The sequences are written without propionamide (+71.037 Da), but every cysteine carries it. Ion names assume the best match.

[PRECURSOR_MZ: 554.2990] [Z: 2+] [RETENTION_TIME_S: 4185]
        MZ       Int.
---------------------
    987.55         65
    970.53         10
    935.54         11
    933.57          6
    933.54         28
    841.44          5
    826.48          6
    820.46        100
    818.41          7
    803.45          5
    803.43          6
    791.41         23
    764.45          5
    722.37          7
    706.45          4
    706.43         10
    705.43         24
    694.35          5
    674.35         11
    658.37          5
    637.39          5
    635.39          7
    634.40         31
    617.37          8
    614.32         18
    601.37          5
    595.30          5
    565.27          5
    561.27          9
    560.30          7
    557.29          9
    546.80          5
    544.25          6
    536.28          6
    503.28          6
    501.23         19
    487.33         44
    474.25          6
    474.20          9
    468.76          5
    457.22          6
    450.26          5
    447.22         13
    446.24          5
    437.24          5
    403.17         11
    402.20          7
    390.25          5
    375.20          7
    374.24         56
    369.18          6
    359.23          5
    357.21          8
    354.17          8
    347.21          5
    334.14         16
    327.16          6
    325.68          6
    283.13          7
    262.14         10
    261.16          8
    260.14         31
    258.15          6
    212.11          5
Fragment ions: {"y(3) +NLK": 374.24, "y(4) +L": 487.33, "y(5) +F": 634.40, "y(6) +A": 705.43, "y(7) +D": 820.46, "y(8) +L": 933.54, "b(3) +CLD": 403.17, "b(4) +A": 474.20, "y(5)-NH3": 617.37, "y(7)-NH3": 803.43, "a(2)": 260.14, "internal DAF": 334.14, "internal FLN": 375.20, "internal AFLN": 446.24}
Leading candidate: CLDAFLNLK (99%)
Modified residues: only the fixed ones | Elemental formula: C50H82N12O14S | Mass error: +3.6 ppm | Bonds covered: 6 of 8 | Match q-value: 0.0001 | Source protein: Glutathione S-transferase Mu 5 (GSTM5, P46439) | Position in protein: 174-182 | Protein's organism: Homo sapiens | Measured neutral mass: 1106.583 Da | Residues the ladder does not order: N7-K9

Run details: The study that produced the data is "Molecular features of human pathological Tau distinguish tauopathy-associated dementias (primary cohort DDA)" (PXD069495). The specimen is from Homo sapiens. Sample conditions: material: cerebral cortex; clinical group: chronic traumatic encephalopathy; extract: sarkosyl-insoluble fraction. Enzymatic digestion was performed using trypsin. Spectra from timsTOF Pro.